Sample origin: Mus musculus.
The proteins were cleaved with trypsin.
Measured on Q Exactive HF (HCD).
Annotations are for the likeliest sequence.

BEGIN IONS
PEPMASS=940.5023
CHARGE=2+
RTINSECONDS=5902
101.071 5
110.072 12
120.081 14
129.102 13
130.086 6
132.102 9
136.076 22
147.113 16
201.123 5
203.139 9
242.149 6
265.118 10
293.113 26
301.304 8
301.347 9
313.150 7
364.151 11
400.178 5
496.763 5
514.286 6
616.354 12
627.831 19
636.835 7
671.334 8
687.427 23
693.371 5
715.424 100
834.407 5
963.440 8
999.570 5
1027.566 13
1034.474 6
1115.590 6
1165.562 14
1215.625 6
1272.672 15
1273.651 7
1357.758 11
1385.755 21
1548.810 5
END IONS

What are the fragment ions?
120.081 Imm-F, 132.102 y1, 136.076 Imm-Y, 203.139 y2, 242.149 int. AAV, 265.118 int. YE-CO, 293.113 int. YE, 313.150 int. PSGA, 364.151 int. YEA, 400.178 int. PSGAS, 514.286 b11++, 616.354 b6, 627.831 b14-H2O++, 636.835 b14++, 687.427 a7, 693.371 b15++, 715.424 b7, 999.570 a11, 1027.566 b11, 1165.562 y12, 1272.672 b14, 1357.758 a15, 1385.755 b15, 1548.810 b16

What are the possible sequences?
GLFRAAVPSGASTGIYEAL
Assignment confidence: firm, 99%